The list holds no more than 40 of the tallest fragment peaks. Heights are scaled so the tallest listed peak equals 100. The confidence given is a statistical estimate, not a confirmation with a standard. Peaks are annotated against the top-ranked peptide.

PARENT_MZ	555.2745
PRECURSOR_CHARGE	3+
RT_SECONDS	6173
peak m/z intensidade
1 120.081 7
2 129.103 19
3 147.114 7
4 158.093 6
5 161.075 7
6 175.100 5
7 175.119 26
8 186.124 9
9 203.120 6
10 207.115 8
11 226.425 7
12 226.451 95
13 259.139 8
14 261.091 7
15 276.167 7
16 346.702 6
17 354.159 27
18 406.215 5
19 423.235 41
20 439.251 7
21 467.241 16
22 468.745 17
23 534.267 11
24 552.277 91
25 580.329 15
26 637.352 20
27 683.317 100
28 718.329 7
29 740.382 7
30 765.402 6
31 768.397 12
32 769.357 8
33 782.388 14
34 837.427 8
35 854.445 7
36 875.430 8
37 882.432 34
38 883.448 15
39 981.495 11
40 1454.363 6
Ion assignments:
* 175.119 = y(1)
* 276.167 = y(2)
* 423.235 = y(3)
* 552.277 = y(4)
* 683.317 = y(5)
* 782.388 = y(6)
* 354.159 = b(3)
* 467.241 = b(4)
* 580.329 = b(5)
* 637.352 = b(6)
* 768.397 = b(7)
* 882.432 = b(8)
* 981.495 = b(9)
* 158.093 = y(1)-NH3
* 259.139 = y(2)-NH3
* 534.267 = y(4)-H2O
* 439.251 = a(4)
* 261.091 = internal ME
* 120.081 = Imm-F
Possible sequences:
1. LCHLLGMNVMEFTR (0.99)
Mods: none | Calculated monoisotopic mass: 1662.8044 Da | Intensity explained: 64% | Protein match: Myosin-10 (MYH10, P35580) | Protein's organism: Homo sapiens | Measured neutral mass: 1662.802 Da

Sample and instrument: organism=Homo sapiens. Experimental condition: material: decellularized placental extracellular matrix. The enzyme used for digestion was trypsin. Acquisition was done on Orbitrap Exploris 480.